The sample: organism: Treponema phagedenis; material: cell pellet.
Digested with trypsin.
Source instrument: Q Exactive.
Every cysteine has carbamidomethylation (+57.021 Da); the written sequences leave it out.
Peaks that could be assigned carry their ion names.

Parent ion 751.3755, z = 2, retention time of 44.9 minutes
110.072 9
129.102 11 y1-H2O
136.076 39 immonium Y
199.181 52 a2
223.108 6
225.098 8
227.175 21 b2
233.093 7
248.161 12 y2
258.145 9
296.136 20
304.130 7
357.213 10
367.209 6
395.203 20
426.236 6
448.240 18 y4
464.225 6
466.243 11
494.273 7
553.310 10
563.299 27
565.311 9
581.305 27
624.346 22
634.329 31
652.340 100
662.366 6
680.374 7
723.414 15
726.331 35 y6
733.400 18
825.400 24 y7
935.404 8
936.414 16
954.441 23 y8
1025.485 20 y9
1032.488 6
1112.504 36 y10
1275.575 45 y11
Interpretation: IIYSAEVYDAETK, 99%
Mods: none
Calculated mass: 1500.7348 Da
Matched intensity: 44%
Bond coverage: 8 of 12
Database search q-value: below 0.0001
Measured neutral mass: 1500.736 Da